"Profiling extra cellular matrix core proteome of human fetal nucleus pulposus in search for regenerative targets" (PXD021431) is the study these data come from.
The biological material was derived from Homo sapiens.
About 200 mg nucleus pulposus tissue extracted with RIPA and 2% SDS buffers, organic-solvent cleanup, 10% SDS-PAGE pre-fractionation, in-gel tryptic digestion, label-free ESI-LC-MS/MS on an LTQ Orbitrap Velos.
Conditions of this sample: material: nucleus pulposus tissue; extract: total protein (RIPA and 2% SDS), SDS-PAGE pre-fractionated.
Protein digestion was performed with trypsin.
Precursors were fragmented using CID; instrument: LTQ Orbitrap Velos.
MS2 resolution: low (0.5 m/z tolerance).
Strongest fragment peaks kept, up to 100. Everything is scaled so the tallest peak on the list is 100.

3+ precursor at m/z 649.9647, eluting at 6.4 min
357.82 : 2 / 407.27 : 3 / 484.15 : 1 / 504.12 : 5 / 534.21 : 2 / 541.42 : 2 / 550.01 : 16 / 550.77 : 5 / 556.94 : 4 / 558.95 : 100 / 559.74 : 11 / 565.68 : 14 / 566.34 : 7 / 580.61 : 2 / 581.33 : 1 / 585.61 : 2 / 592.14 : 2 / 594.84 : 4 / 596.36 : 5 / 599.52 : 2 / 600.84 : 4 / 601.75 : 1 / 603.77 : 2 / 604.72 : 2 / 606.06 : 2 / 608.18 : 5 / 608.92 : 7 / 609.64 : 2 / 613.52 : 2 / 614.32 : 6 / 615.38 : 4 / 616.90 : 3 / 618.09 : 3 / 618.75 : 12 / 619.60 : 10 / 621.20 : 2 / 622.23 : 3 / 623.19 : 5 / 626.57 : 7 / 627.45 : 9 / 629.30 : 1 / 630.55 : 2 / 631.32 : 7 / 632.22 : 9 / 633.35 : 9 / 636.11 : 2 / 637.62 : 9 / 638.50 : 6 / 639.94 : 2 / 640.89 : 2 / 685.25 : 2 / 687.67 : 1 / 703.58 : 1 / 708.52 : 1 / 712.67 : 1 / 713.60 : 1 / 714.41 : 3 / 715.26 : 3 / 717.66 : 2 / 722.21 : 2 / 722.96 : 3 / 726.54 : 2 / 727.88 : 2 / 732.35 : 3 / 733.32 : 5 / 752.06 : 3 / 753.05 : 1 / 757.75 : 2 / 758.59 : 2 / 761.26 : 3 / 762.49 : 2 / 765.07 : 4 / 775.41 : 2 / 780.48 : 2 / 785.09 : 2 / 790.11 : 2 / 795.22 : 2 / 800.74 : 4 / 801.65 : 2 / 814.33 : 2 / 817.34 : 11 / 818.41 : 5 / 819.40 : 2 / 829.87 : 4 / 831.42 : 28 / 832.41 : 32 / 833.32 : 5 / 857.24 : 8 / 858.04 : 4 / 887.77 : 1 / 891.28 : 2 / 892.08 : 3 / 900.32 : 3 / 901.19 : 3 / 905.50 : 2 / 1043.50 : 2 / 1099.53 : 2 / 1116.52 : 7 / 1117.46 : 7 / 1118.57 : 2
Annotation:
550.01  y10-H2O++
558.95  y10++
565.68  b10++
614.32  b5-H2O+
632.22  b5+
633.35  y5+
722.96  b13++
733.32  b6+
829.87  b15++
832.41  b7+
833.32  b7+ iso1
905.50  y8+
1116.52  y10+
Top candidate: KDN[+0.9840]C[+71.0371]VTVPNSGQEDVDR
Reliability: moderate
Other possibilities: KDNC[+71.0371]VTVPN[+0.9840]SGQEDVDR (very weak)
The site of the modification is ambiguous.
Source protein: Cartilage oligomeric matrix protein (COMP, P49747) | Location: 289-305 | Species: Homo sapiens